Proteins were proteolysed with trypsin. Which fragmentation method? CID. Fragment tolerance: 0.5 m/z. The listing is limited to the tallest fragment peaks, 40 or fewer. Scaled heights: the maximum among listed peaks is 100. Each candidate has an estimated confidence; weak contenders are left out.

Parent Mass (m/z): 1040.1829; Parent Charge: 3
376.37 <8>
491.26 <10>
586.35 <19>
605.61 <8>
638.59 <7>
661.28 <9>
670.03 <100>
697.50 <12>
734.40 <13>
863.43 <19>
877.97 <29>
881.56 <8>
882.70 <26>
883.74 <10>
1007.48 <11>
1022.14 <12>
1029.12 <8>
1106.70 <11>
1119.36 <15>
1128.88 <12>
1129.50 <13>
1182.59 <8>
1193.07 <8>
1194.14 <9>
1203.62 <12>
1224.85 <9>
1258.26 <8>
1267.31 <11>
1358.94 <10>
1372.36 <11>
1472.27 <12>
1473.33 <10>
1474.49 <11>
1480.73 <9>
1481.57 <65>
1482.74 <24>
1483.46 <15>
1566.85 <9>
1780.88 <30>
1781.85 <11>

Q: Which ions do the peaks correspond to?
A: y1 (376.37); y3 (586.35); y6 (882.70); y8 (1224.85); y9^2 (670.03); y13^2 (877.97); y18^2 (1128.88); y19^2 (1193.07); b2 (491.26); b3 (605.61); b4 (734.40); b5 (863.43); b8 (1106.70); b12 (1566.85); b14 (1780.88); b17^2 (1119.36); b20^2 (1267.31); b22^2 (1372.36); y4-NH3 (697.50); b19-H2O^2 (1194.14); y15^2 or a7 (1007.48); y6+i (883.74); b14+i (1781.85)

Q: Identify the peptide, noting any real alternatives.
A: [TMT6plex]-NFNEEGDAEEAMVDNWRPAQPLK[TMT6plex]
Match probability: 99%
Also possible: none close

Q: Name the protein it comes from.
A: Carbonic anhydrase 2 (Ca2, P00920, Mus musculus), residues 229 to 251.

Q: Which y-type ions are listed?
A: y1, y3, y6, y8, y9, y13, y18 and y19.